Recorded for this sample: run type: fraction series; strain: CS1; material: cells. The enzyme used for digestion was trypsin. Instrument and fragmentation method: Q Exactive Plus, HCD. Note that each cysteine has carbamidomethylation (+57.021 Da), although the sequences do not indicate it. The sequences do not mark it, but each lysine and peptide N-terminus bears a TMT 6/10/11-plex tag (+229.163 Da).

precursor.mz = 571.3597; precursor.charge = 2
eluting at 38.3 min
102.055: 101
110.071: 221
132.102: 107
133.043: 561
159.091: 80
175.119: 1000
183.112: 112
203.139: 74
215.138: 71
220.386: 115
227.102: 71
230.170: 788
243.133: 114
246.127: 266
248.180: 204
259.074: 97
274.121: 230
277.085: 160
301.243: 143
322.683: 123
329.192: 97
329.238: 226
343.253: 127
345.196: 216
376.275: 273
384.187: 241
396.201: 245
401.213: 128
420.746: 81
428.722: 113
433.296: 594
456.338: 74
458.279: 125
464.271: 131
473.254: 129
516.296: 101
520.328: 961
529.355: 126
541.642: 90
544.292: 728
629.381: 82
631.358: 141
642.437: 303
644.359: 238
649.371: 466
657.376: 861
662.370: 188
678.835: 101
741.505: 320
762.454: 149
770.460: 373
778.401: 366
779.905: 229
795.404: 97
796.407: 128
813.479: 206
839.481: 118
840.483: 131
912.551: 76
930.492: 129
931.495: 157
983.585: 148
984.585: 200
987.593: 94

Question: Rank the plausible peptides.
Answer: VSLLVPER [98%]

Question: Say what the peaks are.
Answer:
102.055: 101 imm E
110.071: 221 n/a
132.102: 107 n/a
133.043: 561 n/a
159.091: 80 n/a
175.119: 1000 y1
183.112: 112 n/a
203.139: 74 n/a
215.138: 71 n/a
220.386: 115 n/a
227.102: 71 n/a
230.170: 788 intact tag
243.133: 114 n/a
246.127: 266 n/a
248.180: 204 n/a
259.074: 97 n/a
274.121: 230 n/a
277.085: 160 n/a
301.243: 143 a1
322.683: 123 n/a
329.192: 97 n/a
329.238: 226 b1
343.253: 127 n/a
345.196: 216 n/a
376.275: 273 n/a
384.187: 241 y3-NH3
396.201: 245 n/a
401.213: 128 y3
420.746: 81 n/a
428.722: 113 n/a
433.296: 594 n/a
456.338: 74 n/a
458.279: 125 n/a
464.271: 131 n/a
473.254: 129 n/a
516.296: 101 n/a
520.328: 961 n/a
529.355: 126 b3
541.642: 90 n/a
544.292: 728 n/a
629.381: 82 n/a
631.358: 141 n/a
642.437: 303 b4
644.359: 238 n/a
649.371: 466 n/a
657.376: 861 n/a
662.370: 188 n/a
678.835: 101 n/a
741.505: 320 b5
762.454: 149 n/a
770.460: 373 n/a
778.401: 366 n/a
779.905: 229 n/a
795.404: 97 n/a
796.407: 128 n/a
813.479: 206 y7
839.481: 118 n/a
840.483: 131 n/a
912.551: 76 n/a
930.492: 129 n/a
931.495: 157 n/a
983.585: 148 n/a
984.585: 200 n/a
987.593: 94 n/a